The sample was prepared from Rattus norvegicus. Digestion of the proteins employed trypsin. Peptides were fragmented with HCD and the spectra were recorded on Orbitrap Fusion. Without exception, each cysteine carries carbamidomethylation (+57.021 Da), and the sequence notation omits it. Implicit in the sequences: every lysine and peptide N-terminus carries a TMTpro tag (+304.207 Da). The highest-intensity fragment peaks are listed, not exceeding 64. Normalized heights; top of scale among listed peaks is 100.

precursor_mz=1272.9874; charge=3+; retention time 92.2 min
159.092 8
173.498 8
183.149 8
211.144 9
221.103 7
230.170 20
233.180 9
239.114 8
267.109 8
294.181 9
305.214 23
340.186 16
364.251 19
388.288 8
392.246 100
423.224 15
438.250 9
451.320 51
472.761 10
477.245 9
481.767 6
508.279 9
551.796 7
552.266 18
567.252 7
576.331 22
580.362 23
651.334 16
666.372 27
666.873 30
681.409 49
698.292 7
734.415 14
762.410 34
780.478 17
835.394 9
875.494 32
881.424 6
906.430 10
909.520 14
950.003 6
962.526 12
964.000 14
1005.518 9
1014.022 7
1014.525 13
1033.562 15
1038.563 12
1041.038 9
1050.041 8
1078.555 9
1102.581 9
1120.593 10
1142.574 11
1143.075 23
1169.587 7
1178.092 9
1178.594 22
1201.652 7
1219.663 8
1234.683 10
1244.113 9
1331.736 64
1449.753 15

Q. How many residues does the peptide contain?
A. Residues: 30.

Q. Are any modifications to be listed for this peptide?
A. None to report.

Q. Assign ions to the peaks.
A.
- 159.092: immonium W
- 183.149: internal PL-CO
- 211.144: internal PL
- 221.103: internal HT-H2O
- 239.114: internal HT
- 267.109: internal EH
- 294.181: internal PPV
- 305.214: whole tag
- 340.186: internal EPL
- 364.251: a1
- 392.246: b1
- 423.224: internal PPVE
- 451.320: y1
- 477.245: internal PLEH
- 552.266: internal PPVEE
- 576.331: b3
- 580.362: y2
- 651.334: internal PPVEEV
- 666.372: y9 2+
- 666.873: y9 2+ isotope
- 681.409: y3
- 734.415: a4
- 762.410: b4
- 780.478: y4
- 875.494: b5
- 909.520: y5
- 962.526: b6
- 1014.022: b16 2+
- 1014.525: b16 2+ isotope
- 1033.562: b7
- 1038.563: y6
- 1102.581: b8-H2O
- 1120.593: b8
- 1142.574: b19 2+
- 1143.075: b19 2+ isotope
- 1178.092: b20 2+
- 1178.594: b20 2+ isotope
- 1201.652: b9-H2O
- 1219.663: b9
- 1234.683: y8
- 1331.736: y9
- 1449.753: b11

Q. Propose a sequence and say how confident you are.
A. SPSWISASVTEPLEHTAGEAMPPVEEVTEK
Confidence in the match: 99%

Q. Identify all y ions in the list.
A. y1, y2, y3, y4, y5, y6, y8 and y9.

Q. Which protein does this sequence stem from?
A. A-kinase anchor protein 12 (Akap12, Q5QD51), residues 890 to 919.

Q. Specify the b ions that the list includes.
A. b1, b3, b4, b5, b6, b7, b8, b9, b11, b16, b19 and b20.

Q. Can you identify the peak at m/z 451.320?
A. Assignment for m/z 451.320: y1, i.e. the last residue (K), charge 1+.